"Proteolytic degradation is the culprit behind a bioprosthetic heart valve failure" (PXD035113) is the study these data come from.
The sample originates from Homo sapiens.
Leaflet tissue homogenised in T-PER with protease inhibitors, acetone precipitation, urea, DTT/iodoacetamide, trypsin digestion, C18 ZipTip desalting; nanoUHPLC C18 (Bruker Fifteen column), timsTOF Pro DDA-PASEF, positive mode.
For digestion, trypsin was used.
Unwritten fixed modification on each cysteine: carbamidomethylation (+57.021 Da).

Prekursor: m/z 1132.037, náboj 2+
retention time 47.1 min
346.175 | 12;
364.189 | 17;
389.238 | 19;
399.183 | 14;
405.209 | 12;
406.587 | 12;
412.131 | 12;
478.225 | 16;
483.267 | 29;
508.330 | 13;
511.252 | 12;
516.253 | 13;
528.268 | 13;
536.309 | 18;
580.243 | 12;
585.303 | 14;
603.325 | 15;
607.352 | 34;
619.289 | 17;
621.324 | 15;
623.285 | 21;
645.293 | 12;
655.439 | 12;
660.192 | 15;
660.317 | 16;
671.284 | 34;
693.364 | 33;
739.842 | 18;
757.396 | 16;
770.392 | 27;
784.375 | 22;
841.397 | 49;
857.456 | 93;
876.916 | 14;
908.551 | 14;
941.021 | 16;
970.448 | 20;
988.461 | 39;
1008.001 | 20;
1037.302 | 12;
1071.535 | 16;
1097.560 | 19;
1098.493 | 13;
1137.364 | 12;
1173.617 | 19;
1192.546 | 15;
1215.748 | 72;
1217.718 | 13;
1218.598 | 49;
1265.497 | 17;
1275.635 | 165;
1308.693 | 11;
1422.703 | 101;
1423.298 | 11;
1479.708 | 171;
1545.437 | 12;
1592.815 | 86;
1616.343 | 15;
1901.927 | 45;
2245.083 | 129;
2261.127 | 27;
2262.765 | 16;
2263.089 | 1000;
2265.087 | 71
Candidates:
1) YSLFCLGFGFDVSYAFLEK (fairly confident, 90%)
Modified residues: only the fixed ones
Monoisotopic mass: 2262.0707 Da
Bonds covered: 12 of 18
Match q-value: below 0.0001
Taxon: Homo sapiens
Measured neutral mass: 2262.059 Da
Order not shown by the fragments: Y1-L3, D11-V12, S13-Y14, L17-K19
Interpreted peaks:
b3-18: 346.18
b3: 364.19
y3: 389.24
b4: 511.25
y4: 536.31
y5: 607.35
b5: 671.28
b6: 784.38
b7: 841.40
y7: 857.46
y15^2: 876.92
b8-18: 970.45
b8: 988.46
y9: 1071.54
b10: 1192.55
y10: 1218.60
y11: 1275.64
y12: 1422.70
y13: 1479.71
y14: 1592.82
precursor: 2263.09